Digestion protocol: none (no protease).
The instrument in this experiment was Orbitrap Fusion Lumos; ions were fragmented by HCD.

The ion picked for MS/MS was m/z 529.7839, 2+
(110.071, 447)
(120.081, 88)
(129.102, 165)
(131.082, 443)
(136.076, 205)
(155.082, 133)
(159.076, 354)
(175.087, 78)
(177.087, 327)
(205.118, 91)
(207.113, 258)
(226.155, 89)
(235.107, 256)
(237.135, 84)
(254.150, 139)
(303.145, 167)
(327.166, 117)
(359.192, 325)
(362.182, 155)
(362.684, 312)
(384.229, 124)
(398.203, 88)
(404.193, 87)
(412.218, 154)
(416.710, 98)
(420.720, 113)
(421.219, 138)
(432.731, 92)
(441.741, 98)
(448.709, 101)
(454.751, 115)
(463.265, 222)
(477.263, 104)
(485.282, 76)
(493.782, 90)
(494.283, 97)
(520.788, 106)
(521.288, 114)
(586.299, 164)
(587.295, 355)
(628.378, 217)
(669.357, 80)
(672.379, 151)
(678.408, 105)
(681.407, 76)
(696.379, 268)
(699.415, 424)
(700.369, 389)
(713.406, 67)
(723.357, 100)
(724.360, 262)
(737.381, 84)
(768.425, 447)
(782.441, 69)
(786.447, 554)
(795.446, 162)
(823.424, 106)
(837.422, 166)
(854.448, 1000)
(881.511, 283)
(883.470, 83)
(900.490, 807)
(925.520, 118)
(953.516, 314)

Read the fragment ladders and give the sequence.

Precursor: m/z 529.7839; charge: 2+; neutral mass: 1057.553 Da.

y ladder (C-terminus first), start = water + proton (19.018):
y2 205.118: +186.100 = tentatively S + V, order unknown
y4 359.192: +154.074 = tentatively G + P, order unknown
y6 628.378: +269.186 = tentatively L/I + R, order unknown
y7 699.415: +71.037 = A
y8 786.447: +87.032 = S
y9 900.490: +114.043 = N
Subtract the last y ion from the whole peptide (MH+): 158.07 = tentatively A + S, or G + T, order unknown

Reading from the N-terminal end, the b series starts at a proton (1.007):
b2 159.076: +158.069 = tentatively A + S, or G + T, order unknown
b 587.295: +428.219 = an unread stretch
b 700.369: +113.074 = L/I
b 854.448: +154.079 = tentatively G + P, order unknown
b 953.516: +99.068 = V
Delta (MH+ - H2O - last b): 87.03 = S

From b 587.295, y 628.378 and the neutral mass: 156.11 = R

Putting the steps together: (158.069 Da)NSARL(154.079 Da)VS. This is not a full sequence. Leu and Ile weigh the same, so both are written L.

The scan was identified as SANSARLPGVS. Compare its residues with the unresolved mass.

158.069 = SA (calculated 158.069)
154.079 = PG (calculated 154.074)
Total: 1057.552 Da calculated, 1057.553 Da from the precursor.

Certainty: very strong
What each peak is: {"y2 +VS": 205.118, "y4 +PG": 359.192, "y6 +RL": 628.378, "y7 +A": 699.415, "y8 +S": 786.447, "y9 +N": 900.490, "b2 +SA": 159.076, "b6": 587.295, "b7 +L": 700.369, "b9 +PG": 854.448, "b10 +V": 953.516, "b10^2": 477.263, "y7-H2O": 681.407, "y9-NH3": 883.470, "y9-H2O^2": 441.741, "b9-NH3": 837.422, "a2": 131.082, "a7": 672.379, "a10": 925.520, "PG internal": 155.082, "PGV internal": 254.150}